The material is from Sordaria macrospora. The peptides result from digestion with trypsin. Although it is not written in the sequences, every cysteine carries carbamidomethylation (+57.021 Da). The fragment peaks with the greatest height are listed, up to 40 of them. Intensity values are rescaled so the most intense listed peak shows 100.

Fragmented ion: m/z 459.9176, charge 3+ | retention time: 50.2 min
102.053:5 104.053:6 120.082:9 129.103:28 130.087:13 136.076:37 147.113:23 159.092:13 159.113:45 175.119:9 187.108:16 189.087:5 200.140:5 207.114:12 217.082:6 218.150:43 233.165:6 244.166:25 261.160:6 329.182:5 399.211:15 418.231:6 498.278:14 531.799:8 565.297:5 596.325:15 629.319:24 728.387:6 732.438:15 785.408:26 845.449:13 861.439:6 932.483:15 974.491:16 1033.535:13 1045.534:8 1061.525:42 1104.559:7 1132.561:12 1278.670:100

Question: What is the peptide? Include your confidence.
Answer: VSEIDRLFAEAK - firm, 99%

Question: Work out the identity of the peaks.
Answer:
120.082	Imm-F
129.103	y1-H2O
130.087	y1-NH3
147.113	y1
159.113	a2
187.108	b2
189.087	int SE-CO
200.140	y2-H2O
217.082	int SE
218.150	y2
233.165	int LF-CO
261.160	int LF
329.182	y3-H2O
418.231	y4
531.799	y9²⁺
565.297	y5
596.325	y10²⁺
932.483	y8-NH3
1278.670	y11

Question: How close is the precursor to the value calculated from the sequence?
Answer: +0.7 ppm, based on a calculated m/z of 459.9173.